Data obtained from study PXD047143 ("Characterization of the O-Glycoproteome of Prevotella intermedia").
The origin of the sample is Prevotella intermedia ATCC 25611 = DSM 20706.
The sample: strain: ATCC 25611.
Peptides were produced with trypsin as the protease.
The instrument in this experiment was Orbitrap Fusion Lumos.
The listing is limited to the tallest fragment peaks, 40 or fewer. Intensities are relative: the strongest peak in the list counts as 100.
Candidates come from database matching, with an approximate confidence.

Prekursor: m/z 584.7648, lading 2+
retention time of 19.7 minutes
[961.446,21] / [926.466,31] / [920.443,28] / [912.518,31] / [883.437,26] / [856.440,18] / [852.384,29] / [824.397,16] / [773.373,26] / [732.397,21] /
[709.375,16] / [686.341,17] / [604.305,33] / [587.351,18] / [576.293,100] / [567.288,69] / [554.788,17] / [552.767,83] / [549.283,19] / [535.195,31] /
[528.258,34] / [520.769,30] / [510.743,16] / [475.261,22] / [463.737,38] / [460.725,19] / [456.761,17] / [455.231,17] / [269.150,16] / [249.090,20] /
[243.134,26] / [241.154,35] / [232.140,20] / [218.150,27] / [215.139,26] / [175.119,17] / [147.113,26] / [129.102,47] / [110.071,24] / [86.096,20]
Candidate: M(+15.99)TFSHQM(+15.99)VR
Assignment confidence: 0.90
Formula: C48H77N15O15S2 | Mass error: -1.2 ppm | Bond coverage: 5 of 8 | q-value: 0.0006 | Protein's organism: Prevotella intermedia | Neutral mass: 1167.515 Da | Stretches of unproven order: M1-T2, Q6-V8
Ions assigned: 552.767 [precursor-CH4SO++] | 920.443 [y7] | 773.373 [y6] | 110.071 [imm(H)] | 249.090 [b2] | 460.725 [y7++] | 549.283 [y4] | 856.440 [y7-CH4SO] | 175.119 [y1] | 686.341 [y5] | 709.375 [y6-CH4SO]